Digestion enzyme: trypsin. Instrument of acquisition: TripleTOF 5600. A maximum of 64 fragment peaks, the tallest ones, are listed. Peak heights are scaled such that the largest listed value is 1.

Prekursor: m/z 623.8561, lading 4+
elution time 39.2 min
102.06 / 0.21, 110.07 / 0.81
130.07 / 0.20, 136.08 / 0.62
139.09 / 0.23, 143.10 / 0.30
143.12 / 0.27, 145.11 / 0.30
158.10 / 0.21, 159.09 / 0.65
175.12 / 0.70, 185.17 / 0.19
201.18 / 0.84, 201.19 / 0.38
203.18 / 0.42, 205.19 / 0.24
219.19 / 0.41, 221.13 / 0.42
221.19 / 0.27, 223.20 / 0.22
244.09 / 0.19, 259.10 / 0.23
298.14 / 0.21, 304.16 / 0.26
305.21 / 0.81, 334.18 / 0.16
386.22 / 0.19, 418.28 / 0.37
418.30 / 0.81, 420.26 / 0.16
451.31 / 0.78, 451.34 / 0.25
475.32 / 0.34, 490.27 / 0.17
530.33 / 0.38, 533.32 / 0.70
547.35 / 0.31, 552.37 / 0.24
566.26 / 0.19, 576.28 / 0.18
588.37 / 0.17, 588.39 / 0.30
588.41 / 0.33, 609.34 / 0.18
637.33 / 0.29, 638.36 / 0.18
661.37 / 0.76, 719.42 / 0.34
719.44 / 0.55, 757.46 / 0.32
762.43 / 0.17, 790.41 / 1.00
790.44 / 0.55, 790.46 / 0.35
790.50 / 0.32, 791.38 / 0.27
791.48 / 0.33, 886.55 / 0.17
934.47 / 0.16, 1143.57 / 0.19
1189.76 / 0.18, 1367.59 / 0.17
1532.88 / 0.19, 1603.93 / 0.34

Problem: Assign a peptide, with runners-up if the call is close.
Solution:
* [iTRAQ8plex]-LDQEVAEVDK[iTRAQ8plex]NIELLR [0.99]

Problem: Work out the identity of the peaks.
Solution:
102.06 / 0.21 [?], 110.07 / 0.81 [?]
130.07 / 0.20 [?], 136.08 / 0.62 [?]
139.09 / 0.23 [?], 143.10 / 0.30 [?]
143.12 / 0.27 [?], 145.11 / 0.30 [?]
158.10 / 0.21 [?], 159.09 / 0.65 [?]
175.12 / 0.70 [y1], 185.17 / 0.19 [?]
201.18 / 0.84 [?], 201.19 / 0.38 [?]
203.18 / 0.42 [?], 205.19 / 0.24 [?]
219.19 / 0.41 [?], 221.13 / 0.42 [?]
221.19 / 0.27 [?], 223.20 / 0.22 [?]
244.09 / 0.19 [?], 259.10 / 0.23 [?]
298.14 / 0.21 [?], 304.16 / 0.26 [?]
305.21 / 0.81 [cleaved tag], 334.18 / 0.16 [?]
386.22 / 0.19 [?], 418.28 / 0.37 [?]
418.30 / 0.81 [b1], 420.26 / 0.16 [?]
451.31 / 0.78 [?], 451.34 / 0.25 [?]
475.32 / 0.34 [?], 490.27 / 0.17 [?]
530.33 / 0.38 [y4], 533.32 / 0.70 [b2]
547.35 / 0.31 [?], 552.37 / 0.24 [?]
566.26 / 0.19 [?], 576.28 / 0.18 [?]
588.37 / 0.17 [?], 588.39 / 0.30 [?]
588.41 / 0.33 [?], 609.34 / 0.18 [?]
637.33 / 0.29 [?], 638.36 / 0.18 [?]
661.37 / 0.76 [b3], 719.42 / 0.34 [?]
719.44 / 0.55 [?], 757.46 / 0.32 [y6]
762.43 / 0.17 [a4], 790.41 / 1.00 [b4]
790.44 / 0.55 [?], 790.46 / 0.35 [?]
790.50 / 0.32 [?], 791.38 / 0.27 [?]
791.48 / 0.33 [?], 886.55 / 0.17 [?]
934.47 / 0.16 [?], 1143.57 / 0.19 [?]
1189.76 / 0.18 [y7], 1367.59 / 0.17 [?]
1532.88 / 0.19 [y10], 1603.93 / 0.34 [y11]

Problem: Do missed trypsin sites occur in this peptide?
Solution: 1, located after K10.

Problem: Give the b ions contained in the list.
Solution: b1, b2, b3 and b4.

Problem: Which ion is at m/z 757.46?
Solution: The peak at m/z 757.46 is assigned to y6, which represents the last 6 residues (NIELLR), charge 1+.